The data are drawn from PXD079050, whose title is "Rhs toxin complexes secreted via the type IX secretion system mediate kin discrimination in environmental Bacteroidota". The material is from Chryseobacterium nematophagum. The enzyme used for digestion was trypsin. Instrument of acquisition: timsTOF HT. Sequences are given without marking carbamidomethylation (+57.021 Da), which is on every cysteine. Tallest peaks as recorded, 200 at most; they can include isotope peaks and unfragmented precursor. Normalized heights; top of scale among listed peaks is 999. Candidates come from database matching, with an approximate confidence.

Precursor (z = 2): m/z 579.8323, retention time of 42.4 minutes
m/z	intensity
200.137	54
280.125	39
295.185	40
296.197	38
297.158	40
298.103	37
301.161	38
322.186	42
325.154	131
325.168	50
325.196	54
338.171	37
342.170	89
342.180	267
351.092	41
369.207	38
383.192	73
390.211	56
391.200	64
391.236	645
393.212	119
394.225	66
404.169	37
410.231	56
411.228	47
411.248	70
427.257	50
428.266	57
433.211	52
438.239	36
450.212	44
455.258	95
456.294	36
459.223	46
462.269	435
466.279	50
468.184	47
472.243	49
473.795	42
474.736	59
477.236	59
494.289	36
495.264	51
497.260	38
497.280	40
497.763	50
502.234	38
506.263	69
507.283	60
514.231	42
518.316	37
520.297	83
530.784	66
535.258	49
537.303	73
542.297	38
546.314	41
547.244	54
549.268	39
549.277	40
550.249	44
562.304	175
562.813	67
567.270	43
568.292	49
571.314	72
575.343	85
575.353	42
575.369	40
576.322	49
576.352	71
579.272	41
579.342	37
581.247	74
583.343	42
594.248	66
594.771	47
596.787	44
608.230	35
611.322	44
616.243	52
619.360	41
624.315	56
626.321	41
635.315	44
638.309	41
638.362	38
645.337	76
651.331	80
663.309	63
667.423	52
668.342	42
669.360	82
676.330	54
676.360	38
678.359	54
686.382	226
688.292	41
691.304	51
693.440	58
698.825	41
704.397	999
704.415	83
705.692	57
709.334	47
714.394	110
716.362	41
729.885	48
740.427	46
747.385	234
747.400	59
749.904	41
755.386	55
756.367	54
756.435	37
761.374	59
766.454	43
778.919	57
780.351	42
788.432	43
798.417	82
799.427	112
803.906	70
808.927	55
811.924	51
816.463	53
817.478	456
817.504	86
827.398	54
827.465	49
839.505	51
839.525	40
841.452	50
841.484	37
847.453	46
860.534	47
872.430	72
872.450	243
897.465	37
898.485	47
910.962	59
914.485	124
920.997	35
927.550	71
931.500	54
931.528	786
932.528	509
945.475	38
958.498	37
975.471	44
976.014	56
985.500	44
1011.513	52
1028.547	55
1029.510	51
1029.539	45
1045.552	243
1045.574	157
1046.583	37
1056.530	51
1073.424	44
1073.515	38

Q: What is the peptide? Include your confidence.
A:
#1 LNNIELAPFK | 99%

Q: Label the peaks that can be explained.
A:
- a2+, 200.137
- b3-NH3+, 325.154
- b3+, 342.180
- y3+, 391.236
- int. ELAP, 411.228
- int. IELA, 427.257
- b4-NH3+, 438.239
- b4+, 455.258
- y4+, 462.269
- b5-NH3+, 567.270
- precursor-NH3++, 571.314
- y5+, 575.353
- y6-H2O+, 686.382
- y6+, 704.397
- y7+, 817.478
- b8-H2O+, 847.453
- y8-NH3+, 914.485
- y8+, 931.528
- y8+ isotope, 932.528
- y9-NH3+, 1028.547
- y9+, 1045.574
- y9+ isotope, 1046.583

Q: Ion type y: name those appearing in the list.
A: y3, y4, y5, y6, y7, y8 and y9.

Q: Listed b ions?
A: b3 and b4.